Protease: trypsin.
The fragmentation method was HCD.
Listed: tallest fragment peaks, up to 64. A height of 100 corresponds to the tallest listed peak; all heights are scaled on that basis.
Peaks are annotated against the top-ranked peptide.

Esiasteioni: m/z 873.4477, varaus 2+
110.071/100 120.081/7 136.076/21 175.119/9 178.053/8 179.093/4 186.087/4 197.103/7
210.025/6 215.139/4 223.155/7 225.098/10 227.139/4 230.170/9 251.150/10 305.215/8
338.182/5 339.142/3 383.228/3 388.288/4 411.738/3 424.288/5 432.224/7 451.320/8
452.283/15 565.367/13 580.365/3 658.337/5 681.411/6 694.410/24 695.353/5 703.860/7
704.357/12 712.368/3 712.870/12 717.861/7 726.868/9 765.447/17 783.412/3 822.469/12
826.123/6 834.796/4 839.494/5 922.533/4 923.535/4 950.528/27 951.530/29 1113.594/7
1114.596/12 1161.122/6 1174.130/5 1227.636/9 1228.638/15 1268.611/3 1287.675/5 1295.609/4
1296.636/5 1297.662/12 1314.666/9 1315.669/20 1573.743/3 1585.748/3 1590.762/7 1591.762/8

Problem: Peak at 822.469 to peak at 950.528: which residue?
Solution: It works out to 128.059, which fits glutamine (Q) (residue mass 128.059).

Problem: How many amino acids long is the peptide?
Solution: 12 amino acid residues.

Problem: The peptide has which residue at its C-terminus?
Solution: Y (tyrosine).

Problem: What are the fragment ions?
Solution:
432.224 → y3 +HLY
452.283 → b1 +[TMTpro]-F
565.367 → b2 +I
694.410 → b3 +E
765.447 → b4 +A
822.469 → b5 +G
950.528 → b6 +Q
1113.594 → b7 +Y
1227.636 → b8 +N
1314.666 → b9 +S
424.288 → a1
922.533 → a6
186.087 → int. GQ
197.103 → int. SH-CO
223.155 → int. HL-CO
225.098 → int. SH
251.150 → int. HL
338.182 → int. SHL
339.142 → int. NSH
110.071 → imm(H)
120.081 → imm(F)
136.076 → imm(Y)
305.215 → intact tag
923.535 → a6 iso1
951.530 → b6 iso1

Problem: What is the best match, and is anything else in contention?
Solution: [TMTpro]-FIEAGQYNSHLY
P(correct): 0.99

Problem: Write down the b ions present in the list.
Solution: b1, b2, b3, b4, b5, b6, b7, b8 and b9.

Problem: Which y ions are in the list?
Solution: y3.